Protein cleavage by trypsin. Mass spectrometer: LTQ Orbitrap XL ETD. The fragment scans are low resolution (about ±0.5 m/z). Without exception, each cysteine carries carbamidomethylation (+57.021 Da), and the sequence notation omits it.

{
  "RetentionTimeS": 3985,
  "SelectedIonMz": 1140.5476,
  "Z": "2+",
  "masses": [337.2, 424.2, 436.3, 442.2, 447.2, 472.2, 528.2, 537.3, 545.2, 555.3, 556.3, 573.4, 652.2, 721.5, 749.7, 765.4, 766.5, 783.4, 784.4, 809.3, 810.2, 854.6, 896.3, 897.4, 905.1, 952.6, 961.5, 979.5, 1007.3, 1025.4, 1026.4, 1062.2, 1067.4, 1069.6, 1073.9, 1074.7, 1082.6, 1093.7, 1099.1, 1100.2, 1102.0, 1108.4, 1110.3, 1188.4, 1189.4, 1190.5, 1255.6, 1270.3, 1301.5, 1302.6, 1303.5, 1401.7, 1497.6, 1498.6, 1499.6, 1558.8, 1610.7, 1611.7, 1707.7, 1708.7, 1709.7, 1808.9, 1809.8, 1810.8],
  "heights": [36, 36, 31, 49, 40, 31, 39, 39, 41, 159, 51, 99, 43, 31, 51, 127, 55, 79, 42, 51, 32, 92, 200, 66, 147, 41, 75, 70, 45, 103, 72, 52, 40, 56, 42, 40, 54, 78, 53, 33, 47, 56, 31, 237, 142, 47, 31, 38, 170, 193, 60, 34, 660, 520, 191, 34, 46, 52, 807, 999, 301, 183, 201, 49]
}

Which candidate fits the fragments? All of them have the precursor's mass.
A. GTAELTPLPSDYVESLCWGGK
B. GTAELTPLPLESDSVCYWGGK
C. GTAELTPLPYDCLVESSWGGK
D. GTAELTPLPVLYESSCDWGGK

Answer: D
b and y ions that find a matching peak: 14 for A, 13 for B, 13 for C and 20 for D.

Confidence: firm
Fragment annotation: 447.2 [y4], 472.2 [b5], 555.3 [b6-H2O], 556.3 [b6-H2O isotope], 573.4 [b6], 652.2 [b7-H2O], 765.4 [b8-H2O], 766.5 [b8-H2O isotope], 783.4 [b8], 784.4 [b8 isotope], 809.3 [y7], 810.2 [y7 isotope], 854.6 [y15++], 896.3 [y8], 897.4 [y8 isotope], 905.1 [y16++], 979.5 [b10], 1007.3 [y9-H2O], 1025.4 [y9], 1026.4 [y9 isotope], 1188.4 [y10], 1189.4 [y10 isotope], 1255.6 [b12], 1301.5 [y11], 1497.6 [y13], 1498.6 [y13 isotope], 1558.8 [b15], 1610.7 [y14], 1611.7 [y14 isotope], 1707.7 [y15], 1708.7 [y15 isotope], 1808.9 [y16], 1809.8 [y16 isotope]